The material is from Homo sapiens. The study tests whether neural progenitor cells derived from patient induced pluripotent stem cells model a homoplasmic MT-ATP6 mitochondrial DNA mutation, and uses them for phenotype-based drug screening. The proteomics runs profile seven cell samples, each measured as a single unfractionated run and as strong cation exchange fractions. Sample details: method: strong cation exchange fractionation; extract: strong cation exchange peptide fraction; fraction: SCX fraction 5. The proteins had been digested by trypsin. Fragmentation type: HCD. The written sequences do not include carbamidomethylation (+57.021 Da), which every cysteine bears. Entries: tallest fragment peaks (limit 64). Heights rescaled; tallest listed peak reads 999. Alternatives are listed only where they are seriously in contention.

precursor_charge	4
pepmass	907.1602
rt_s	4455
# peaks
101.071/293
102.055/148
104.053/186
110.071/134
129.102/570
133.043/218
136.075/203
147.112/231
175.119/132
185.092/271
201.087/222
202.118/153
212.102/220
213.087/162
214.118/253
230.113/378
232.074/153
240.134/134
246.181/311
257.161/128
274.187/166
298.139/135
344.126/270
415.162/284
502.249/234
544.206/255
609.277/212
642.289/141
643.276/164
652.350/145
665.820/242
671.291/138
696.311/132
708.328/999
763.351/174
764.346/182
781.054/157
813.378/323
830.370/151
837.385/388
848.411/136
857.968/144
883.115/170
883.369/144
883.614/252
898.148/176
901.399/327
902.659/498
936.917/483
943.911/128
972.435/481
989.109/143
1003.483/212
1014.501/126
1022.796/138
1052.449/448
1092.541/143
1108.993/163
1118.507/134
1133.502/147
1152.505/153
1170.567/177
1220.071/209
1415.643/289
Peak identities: 101.071 = a1, 102.055 = imm E, 104.053 = imm M, 133.043 = imm C(cam), 175.119 = y1, 201.087 = int. AE, 202.118 = a2, 212.102 = b2-H2O, 213.087 = b2-NH3, 230.113 = b2, 232.074 = int. CA, 298.139 = int. PAE, 344.126 = b3-NH3, 415.162 = b4-NH3, 502.249 = y9²⁺, 544.206 = b5-NH3, 642.289 = b6-H2O, 643.276 = b6-NH3, 696.311 = b12-NH3²⁺, 708.328 = y13²⁺, 763.351 = y14-H2O²⁺, 901.399 = y16²⁺, 902.659 = precursor-NH3⁴⁺, 936.917 = y17²⁺, 972.435 = y18²⁺, 989.109 = y26³⁺, 1003.483 = y9, 1052.449 = y19²⁺, 1108.993 = y20²⁺, 1118.507 = y10, 1152.505 = y21²⁺, 1415.643 = y13
Peptide: QTMAEVFEKEQSICAAEEQPAEDGQGETNKNR as its M+1 isotope
Probability correct: 90%
Lower-ranked matches: none in contention
Chemical formula: C147H234N44O59S2
Monoisotopic mass: 3623.6104 Da
Matched intensity: 57%
Cleavages seen: 12 of 31
Source protein: Translocation protein SEC63 homolog (SEC63, Q9UGP8)
Order taken from the database: Q1-T2, M3-V6, F7-Q11, E17-Q19, P20-E22, G24-N31